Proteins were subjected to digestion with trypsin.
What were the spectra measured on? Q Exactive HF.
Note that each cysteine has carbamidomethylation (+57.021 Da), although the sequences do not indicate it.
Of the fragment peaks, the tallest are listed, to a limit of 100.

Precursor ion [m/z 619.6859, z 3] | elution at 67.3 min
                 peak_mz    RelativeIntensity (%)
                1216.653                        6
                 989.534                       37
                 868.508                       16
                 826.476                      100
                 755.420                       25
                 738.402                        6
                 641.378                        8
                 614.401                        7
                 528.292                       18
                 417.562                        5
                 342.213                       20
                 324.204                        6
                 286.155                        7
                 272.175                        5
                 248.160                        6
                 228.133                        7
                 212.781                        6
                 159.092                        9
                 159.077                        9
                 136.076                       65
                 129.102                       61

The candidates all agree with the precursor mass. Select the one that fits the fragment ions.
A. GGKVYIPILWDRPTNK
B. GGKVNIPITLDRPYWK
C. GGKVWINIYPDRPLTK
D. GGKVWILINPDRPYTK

C, sequence GGKVWINIYPDRPLTK. Series b and y, matched ions: 1 for A, 1 for B, 10 for C and 5 for D.

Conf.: 99%
Peak annotations: 129.102 y1-H2O, 136.076 imm. Y, 159.092 imm. W, 228.133 int(IN), 248.160 y2, 286.155 int(VW), 324.204 b4-H2O, 342.213 b4, 528.292 b5, 614.401 y5, 641.378 b6, 738.402 b7-NH3, 755.420 b7, 826.476 y7, 868.508 b8, 989.534 y8, 1216.653 y10